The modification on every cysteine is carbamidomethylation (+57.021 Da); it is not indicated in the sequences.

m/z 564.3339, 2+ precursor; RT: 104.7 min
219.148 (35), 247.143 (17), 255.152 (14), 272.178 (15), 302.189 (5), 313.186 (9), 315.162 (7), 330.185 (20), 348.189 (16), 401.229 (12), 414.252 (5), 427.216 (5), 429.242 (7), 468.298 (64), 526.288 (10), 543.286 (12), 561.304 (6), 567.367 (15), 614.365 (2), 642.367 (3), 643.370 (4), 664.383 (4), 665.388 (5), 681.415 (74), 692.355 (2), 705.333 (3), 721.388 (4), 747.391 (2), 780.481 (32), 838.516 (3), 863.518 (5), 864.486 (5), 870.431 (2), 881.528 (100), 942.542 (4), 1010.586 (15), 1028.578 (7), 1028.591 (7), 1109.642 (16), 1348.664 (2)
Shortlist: {"VFTVNVPVPR": 0.99}
Formula: C53H86N14O13
Calculated monoisotopic mass: 1126.6499 Da
Precursor error: +3.0 ppm
Backbone bonds with an ion: 7 of 9
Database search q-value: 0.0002
Observed mass: 1126.653 Da
Order not shown by the fragments: P7-V8, P9-R10
Fragment assignments:
  219.15 a_2
  247.14 b_2
  255.15 y_2-NH3
  272.18 y_2
  330.19 b_3-H2O
  348.19 b_3
  429.24 b_4-H2O
  468.30 y_4
  543.29 b_5-H2O
  561.30 b_5
  567.37 y_5
  642.37 b_6-H2O
  664.38 y_6-NH3
  681.42 y_6
  780.48 y_7
  863.52 y_8-H2O
  864.49 y_8-NH3
  881.53 y_8
  1010.59 y_9-H2O
  1028.59 y_9

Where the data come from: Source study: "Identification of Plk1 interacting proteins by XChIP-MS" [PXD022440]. Sample: Xenopus laevis. Sample details: material: chromatin immunoprecipitate from sperm nuclei replicated in egg extract; extract: formaldehyde cross-linked chromatin immunoprecipitation, in-gel tryptic digest. The protease used was trypsin. Instrument: TripleTOF 4600.